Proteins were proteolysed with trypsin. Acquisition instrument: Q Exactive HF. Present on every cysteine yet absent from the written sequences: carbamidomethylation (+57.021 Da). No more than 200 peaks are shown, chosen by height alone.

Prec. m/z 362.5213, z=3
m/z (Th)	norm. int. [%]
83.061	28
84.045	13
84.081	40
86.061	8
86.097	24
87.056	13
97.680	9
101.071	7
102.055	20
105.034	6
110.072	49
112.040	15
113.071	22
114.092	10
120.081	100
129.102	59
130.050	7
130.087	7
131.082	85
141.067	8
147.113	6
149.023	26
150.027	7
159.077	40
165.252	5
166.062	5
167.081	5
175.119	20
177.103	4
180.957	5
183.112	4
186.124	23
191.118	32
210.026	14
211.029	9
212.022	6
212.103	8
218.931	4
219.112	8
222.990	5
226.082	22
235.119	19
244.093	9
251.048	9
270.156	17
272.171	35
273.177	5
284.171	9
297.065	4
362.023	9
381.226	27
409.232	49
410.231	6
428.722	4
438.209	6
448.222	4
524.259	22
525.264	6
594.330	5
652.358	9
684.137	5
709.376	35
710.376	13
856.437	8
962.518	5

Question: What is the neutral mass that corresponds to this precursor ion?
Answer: 1084.542 Da = 3 × (m/z − 1.00728).

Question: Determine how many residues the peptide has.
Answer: Residues: 10.

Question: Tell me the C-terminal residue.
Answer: It is arginine (R).

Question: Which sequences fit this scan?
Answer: ASAFGKDHPR - 99%

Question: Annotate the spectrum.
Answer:
175.119 y1
272.171 y2
409.232 y3
524.259 y4
652.358 y5
709.376 y6
856.437 y7
428.722 y7++
159.077 b2
141.067 b2-H2O
212.103 b3-H2O
131.082 a2
186.124 internal GK
191.118 internal AF-CO
219.112 internal AF
235.119 internal HP
438.209 internal GKDH
448.222 internal FGKD
84.081 Imm-K-NH3
110.072 Imm-H
120.081 Imm-F
273.177 y2 M+1
410.231 y3 M+1
525.264 y4 M+1
710.376 y6 M+1

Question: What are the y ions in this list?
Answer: y1, y2, y3, y4, y5, y6 and y7.

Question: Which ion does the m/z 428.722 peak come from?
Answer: That's y7++ at m/z 428.722, in other words the last 7 residues (FGKDHPR), charge 2+.

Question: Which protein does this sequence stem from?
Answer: Filaggrin (FLG, P20930), residues 4017 to 4026.

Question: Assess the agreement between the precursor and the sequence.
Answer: Theory gives m/z 362.5211; the error is then +0.6 ppm.